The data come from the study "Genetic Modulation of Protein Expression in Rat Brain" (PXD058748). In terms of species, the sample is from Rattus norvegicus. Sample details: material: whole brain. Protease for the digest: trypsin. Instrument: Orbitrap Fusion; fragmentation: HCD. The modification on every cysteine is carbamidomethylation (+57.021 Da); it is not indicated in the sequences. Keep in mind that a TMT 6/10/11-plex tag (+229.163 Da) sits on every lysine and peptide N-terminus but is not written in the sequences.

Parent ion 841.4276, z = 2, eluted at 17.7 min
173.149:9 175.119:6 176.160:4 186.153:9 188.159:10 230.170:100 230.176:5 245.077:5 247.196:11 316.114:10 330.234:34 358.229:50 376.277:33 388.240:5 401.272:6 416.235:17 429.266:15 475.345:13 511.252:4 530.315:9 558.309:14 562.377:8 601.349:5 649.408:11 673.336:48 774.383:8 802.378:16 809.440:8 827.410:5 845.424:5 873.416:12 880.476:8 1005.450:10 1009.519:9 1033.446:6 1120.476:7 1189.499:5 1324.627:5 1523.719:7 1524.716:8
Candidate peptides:
- QAEDEACSSVK | high
PTMs: only the fixed ones | Molecular formula: C63[13C]8H118N16[15N]2O26S | Monoisotopic mass: 1680.8394 Da | Matched intensity: 81% | Bond coverage: 10 of 10 | Precursor neutral mass: 1680.841 Da | Order taken from the database: none
Fragment matches: 376.277 y1 +K, 475.345 y2 +V, 562.377 y3 +S, 649.408 y4 +S, 809.440 y5 +C, 880.476 y6 +A, 1009.519 y7 +E, 1324.627 y10 +AED, 358.229 b1 +Q, 429.266 b2 +A, 558.309 b3 +E, 673.336 b4 +D, 802.378 b5 +E, 873.416 b6 +A, 1033.446 b7 +C, 1120.476 b8 +S, 1189.499 b9-H2O, 330.234 a1, 401.272 a2, 530.315 a3, 774.383 a5, 845.424 a6, 1005.450 a7, 245.077 internal-ED, 316.114 internal-AED, 230.170 cleaved tag